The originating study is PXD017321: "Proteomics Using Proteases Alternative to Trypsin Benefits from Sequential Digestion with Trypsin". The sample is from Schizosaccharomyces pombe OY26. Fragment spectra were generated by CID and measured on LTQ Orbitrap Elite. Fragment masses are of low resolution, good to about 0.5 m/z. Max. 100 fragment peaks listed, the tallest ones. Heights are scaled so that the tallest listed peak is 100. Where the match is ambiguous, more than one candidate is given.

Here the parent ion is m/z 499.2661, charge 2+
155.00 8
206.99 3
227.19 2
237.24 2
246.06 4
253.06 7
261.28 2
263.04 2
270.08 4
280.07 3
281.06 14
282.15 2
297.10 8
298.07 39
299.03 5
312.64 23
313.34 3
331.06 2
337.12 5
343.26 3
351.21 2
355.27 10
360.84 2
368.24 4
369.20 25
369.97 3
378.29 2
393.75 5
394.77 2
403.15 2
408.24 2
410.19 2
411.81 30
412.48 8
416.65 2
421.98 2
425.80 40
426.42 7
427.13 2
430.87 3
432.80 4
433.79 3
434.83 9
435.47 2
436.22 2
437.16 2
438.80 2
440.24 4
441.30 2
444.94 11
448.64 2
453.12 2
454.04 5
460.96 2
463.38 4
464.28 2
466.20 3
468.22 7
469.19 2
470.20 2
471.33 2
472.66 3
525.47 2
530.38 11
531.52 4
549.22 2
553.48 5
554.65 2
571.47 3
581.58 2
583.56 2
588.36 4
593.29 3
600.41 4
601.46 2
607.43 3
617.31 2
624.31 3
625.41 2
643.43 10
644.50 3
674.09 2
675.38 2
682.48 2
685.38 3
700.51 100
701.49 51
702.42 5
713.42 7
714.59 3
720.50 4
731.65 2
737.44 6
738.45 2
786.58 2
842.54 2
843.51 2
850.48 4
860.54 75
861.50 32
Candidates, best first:
- HC[Carbamidomethyl]GIRIIE (prob. 99%)
Chemical formula: C42H72N14O12S | Calculated monoisotopic mass: 996.5175 Da | Cleavages seen: 7 of 7 | Stretches of unproven order: none
Identified fragments:
| m/z | ion |
|---|---|
| 261.28 | y2 |
| 530.38 | y4 |
| 643.43 | y5 |
| 700.51 | y6 |
| 860.54 | y7 |
| 298.07 | b2 |
| 355.27 | b3 |
| 468.22 | b4 |
| 624.31 | b5 |
| 312.64 | b5^2 |
| 737.44 | b6 |
| 369.20 | b6^2 |
| 850.48 | b7 |
| 425.80 | b7^2 |
| 280.07 | b2-H2O |
| 337.12 | b3-H2O |
| 720.50 | b6-NH3 |
| 270.08 | a2 |
| 469.19 | b4 iso1 |
| 531.52 | y4 iso1 |
| 644.50 | y5 iso1 |
| 701.49 | y6 iso1 |
| 738.45 | b6 iso1 |
| 861.50 | y7 iso1 |